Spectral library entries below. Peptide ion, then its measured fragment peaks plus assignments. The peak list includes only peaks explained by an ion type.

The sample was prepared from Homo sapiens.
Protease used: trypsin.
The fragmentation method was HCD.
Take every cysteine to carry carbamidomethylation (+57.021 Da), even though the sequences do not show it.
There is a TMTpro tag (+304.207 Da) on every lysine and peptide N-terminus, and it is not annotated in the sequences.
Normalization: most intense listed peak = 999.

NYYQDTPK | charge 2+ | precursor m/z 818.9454
136.076 | 62 <imm Y>; 292.130 | 18 <int YQ>; 305.215 | 172 <tag ion>; 391.263 | 59 <a1>;
407.156 | 18 <int YQD>; 419.259 | 432 <b1>; 451.321 | 202 <y1>; 548.373 | 999 <y2>;
554.327 | 203 <a2>; 582.321 | 312 <b2>; 631.411 | 68 <y3-H2O>; 649.421 | 378 <y3>;
717.389 | 150 <a3>; 745.384 | 283 <b3>; 764.448 | 137 <y4>; 810.433 | 45 <p-NH3 2+>;
845.448 | 47 <a4>; 873.444 | 170 <b4>; 875.482 | 72 <y5-NH3>; 892.507 | 94 <y5>;
971.446 | 54 <b5-NH3>; 988.470 | 639 <b5>; 1055.568 | 94 <y6>; 1061.523 | 71 <a6>;
1071.506 | 41 <b6-H2O>; 1072.499 | 43 <b6-NH3>; 1089.517 | 249 <b6>; 1218.642 | 37 <y7>
Match probability: 0.99